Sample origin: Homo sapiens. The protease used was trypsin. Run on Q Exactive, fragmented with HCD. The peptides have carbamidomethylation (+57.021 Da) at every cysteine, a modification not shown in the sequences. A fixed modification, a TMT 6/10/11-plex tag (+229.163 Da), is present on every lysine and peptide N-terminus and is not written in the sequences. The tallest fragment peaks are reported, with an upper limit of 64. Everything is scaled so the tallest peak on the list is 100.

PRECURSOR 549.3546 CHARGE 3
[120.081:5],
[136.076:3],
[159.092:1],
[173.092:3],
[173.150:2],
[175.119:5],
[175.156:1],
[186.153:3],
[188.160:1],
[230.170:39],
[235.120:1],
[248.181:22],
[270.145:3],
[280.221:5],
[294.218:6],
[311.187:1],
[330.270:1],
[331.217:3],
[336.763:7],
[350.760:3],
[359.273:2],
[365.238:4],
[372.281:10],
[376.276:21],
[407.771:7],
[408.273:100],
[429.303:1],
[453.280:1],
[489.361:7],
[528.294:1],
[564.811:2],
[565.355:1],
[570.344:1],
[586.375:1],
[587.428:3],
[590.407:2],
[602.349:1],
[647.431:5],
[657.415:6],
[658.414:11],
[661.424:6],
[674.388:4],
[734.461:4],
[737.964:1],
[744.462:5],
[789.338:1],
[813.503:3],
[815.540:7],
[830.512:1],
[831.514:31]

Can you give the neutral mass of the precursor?
1645.042 Da; that is (m/z − 1.00728) times 3.

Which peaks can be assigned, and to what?
376.276  y1
489.361  y2
590.407  y3
647.431  y4
734.461  y5
831.514  y6
587.428  b1
294.218  b1++
350.760  b2++
815.540  b3
408.273  b3++
813.503  y6-H2O
570.344  b7-H2O++
230.170  whole tag

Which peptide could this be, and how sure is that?
KLDPSGTLK
Conf.: 99%

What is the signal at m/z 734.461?
m/z 734.461, ion y5, the last 5 residues (SGTLK), charge 1+.

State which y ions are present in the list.
y1, y2, y3, y4, y5 and y6.

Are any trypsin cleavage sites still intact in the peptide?
n = 1; after K1.